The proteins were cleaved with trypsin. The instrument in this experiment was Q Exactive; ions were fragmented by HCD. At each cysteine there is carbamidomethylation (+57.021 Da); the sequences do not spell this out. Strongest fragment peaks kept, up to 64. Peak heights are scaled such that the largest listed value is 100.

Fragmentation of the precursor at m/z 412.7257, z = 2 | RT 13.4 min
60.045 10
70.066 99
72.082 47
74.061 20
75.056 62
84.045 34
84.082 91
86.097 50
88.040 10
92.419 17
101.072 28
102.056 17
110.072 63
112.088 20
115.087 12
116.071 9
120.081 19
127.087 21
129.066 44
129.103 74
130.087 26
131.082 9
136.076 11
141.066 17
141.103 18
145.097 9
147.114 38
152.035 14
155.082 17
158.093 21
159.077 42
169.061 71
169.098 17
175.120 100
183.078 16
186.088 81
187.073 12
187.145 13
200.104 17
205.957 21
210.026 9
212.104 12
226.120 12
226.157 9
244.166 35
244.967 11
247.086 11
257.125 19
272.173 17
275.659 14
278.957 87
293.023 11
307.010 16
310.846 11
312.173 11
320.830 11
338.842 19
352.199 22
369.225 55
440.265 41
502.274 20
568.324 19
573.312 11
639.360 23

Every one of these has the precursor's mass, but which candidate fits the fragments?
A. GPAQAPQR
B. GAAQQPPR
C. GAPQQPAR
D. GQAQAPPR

Answer: D, GQAQAPPR. Totals of matched b and y ions: 3 for A, 5 for B, 3 for C and 8 for D.

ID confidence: 99%
Peak labels: y1 175.120, immonium P 70.066, b2 186.088, b2-NH3 169.061, y3 369.225, y4 440.265, immonium Q-NH3 84.045, immonium Q 101.072, y6 639.360, y3-NH3 352.199, a2 158.093, immonium R-NH3 112.088, y5 568.324, b3 257.125, y2 272.173